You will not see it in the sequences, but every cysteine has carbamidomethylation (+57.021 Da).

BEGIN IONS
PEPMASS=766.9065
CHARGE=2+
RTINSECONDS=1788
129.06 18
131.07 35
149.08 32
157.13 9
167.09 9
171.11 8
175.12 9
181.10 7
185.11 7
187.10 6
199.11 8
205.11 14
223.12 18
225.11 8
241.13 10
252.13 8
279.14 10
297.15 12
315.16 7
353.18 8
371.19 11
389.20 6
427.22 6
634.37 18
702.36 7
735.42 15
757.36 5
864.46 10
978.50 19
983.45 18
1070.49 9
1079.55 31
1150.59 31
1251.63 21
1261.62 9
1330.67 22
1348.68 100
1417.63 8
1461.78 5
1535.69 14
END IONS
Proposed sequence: ALPTATNETPKAYR
Match confidence: 99%
Modified residues: none
Molecular formula: C67H109N19O22
Calculated mass: 1531.7995 Da
Mass error: -0.7 ppm
Matched intensity: 53%
Marked peaks:
175.12 → y1
634.37 → y5
735.42 → y6
864.46 → y7
978.50 → y8
1079.55 → y9
1150.59 → y10
1251.63 → y11
1348.68 → y12
1461.78 → y13
1330.67 → y12-H2O
157.13 → a2
171.11 → internal-PT-CO
181.10 → internal-PT-H2O
199.11 → internal-PT
371.19 → internal-PTAT

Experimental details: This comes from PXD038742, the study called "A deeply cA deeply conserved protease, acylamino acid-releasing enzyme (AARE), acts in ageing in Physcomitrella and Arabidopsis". Conditions of this sample: organism: Physcomitrella patens. The proteins were cleaved with trypsin. Run on Q Exactive.